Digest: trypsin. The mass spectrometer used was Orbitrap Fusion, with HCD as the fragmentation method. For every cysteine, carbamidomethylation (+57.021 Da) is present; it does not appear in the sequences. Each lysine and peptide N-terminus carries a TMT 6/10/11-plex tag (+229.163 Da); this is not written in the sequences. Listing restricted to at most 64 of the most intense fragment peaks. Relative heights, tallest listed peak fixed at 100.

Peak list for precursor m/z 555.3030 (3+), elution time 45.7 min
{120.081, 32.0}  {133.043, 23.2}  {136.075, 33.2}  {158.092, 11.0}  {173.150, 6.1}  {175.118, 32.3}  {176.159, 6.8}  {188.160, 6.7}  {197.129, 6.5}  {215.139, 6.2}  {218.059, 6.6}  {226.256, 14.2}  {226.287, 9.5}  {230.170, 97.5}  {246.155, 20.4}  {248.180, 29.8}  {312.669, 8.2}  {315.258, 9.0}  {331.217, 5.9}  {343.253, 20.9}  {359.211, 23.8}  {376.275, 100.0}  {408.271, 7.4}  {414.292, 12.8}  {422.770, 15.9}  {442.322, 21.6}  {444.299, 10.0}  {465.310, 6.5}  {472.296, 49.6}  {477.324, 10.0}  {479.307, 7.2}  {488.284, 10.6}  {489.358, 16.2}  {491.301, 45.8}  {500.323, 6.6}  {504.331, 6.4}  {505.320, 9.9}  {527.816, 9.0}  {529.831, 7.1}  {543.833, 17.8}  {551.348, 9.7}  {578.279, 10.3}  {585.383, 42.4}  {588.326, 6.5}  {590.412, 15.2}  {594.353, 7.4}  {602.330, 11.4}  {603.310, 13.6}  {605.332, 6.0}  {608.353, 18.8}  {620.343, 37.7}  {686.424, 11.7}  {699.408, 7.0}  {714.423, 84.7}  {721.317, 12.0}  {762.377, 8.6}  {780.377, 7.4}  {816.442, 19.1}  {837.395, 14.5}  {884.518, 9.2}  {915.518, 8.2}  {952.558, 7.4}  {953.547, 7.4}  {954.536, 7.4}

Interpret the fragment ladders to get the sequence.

The neutral mass of the precursor (m/z 555.3030, 3+) is 1662.887 Da.

The y series is read from the C-terminus and starts from water plus a proton (19.018):
y1 376.275: +357.257 = K(+229.16)
y2 491.301: +115.026 = D
y3 620.343: +129.042 = E
y4 780.377: +160.034 = C(+57.02)
y5 837.395: +57.018 = G
Spacing between the final y ion and MH+: 826.50 = residues not identified by this step

The b ions, taken from the N-terminus, build up from a proton (1.007):
b1 359.211: +358.204 = E with the terminal +229.16
b2 472.296: +113.085 = L/I
b3 585.383: +113.087 = L/I
b4 714.423: +129.040 = E
b6 884.518: +170.095 = possibly A + V, or G + L/I (order not shown)

The complement of y 837.395 lies 113.08 from b 714.423: L/I

This spectrum was matched to ELIEIGCEDK, which has a computed mass of 1662.890 Da. Caveat: nothing in these steps tells L from I.

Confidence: confident, 99%
Annotation: C(cam) immonium 133.043 | internal GC 218.059 | tag ion 230.170 | y2++ 246.155 | a1+ 331.217 | b1+ 359.211 | y1+ 376.275 | a2+ 444.299 | b2+ 472.296 | y2+ 491.301 | b3+ 585.383 | y3-H2O+ 602.330 | y3-NH3+ 603.310 | y3+ 620.343 | a4+ 686.424 | b4+ 714.423 | y4+ 780.377 | y5+ 837.395 | b6+ 884.518